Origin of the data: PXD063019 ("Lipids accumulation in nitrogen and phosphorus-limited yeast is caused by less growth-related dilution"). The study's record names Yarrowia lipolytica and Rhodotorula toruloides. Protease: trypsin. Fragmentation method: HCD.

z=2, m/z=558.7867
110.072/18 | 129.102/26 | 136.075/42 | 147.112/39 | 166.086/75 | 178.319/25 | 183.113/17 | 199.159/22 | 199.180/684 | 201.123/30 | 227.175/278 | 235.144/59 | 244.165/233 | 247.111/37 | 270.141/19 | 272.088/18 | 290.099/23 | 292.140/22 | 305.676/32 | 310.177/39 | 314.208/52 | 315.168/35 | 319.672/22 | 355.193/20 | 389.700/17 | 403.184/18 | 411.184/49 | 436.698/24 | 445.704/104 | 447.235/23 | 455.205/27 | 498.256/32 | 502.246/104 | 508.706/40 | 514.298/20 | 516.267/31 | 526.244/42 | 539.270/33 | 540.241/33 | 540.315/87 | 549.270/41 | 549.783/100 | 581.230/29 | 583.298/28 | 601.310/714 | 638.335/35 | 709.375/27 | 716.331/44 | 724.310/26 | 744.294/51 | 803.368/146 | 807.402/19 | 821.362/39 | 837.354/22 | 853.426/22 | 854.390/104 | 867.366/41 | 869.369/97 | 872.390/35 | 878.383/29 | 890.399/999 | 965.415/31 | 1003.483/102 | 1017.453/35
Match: LLSSDPGHYK, confident, 99%
Modifications: none
Molecular formula: C50H77N13O16
Calculated monoisotopic mass: 1115.5611 Da
Error: -2.0 ppm
Cleavages seen: 8 of 9
Peak identities:
890.399,y(8)
601.310,y(5)
199.180,a(2)
227.175,b(2)
803.368,y(7)
445.704,y(8)++
502.246,y(9)++
1003.483,y(9)
549.783,p-H2O++
314.208,b(3)
716.331,y(6)
136.075,Imm-Y
147.112,y(1)
310.177,y(2)
872.390,y(8)-H2O
498.256,b(5)-H2O
516.267,b(5)
201.123,internal-LS
455.205,internal-PGHY
129.102,y(1)-H2O
436.698,y(8)-H2O++
290.099,internal-SSD
447.235,y(3)
292.140,internal-PGH
807.402,b(8)
403.184,internal-LSSD
272.088,internal-SSD-H2O
110.072,Imm-H
183.113,internal-LS-H2O